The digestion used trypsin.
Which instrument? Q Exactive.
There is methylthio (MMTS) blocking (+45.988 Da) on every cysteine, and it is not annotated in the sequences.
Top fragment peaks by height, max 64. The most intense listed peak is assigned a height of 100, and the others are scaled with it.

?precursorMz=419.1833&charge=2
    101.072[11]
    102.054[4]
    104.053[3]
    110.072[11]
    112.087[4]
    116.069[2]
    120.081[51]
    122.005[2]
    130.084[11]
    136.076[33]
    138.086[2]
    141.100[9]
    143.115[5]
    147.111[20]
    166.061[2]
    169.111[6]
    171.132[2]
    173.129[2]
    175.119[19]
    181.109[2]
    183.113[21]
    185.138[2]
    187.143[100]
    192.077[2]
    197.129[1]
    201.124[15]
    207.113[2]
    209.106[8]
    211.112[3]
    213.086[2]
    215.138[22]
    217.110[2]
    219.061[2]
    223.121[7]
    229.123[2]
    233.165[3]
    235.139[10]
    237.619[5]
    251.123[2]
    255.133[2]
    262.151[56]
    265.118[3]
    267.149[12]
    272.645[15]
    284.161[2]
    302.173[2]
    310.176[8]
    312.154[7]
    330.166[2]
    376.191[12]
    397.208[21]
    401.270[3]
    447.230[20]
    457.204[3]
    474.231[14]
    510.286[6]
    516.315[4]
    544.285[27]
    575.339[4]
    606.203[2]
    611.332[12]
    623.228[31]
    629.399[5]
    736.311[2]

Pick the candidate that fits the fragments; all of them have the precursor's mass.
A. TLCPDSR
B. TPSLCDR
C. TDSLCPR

Selected: A, TLCPDSR. Matched b and y ions stand at 7 for A, 2 for B and 2 for C.

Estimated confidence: 0.99
What each peak is:
  187.143 a2
  262.151 y2
  623.228 y5
  215.138 b2
  175.119 y1
  474.231 y4
  237.619 y4^2
  112.087 imm. R-NH3
  457.204 y4-NH3
  606.203 y5-NH3
  736.311 y6
  197.129 b2-H2O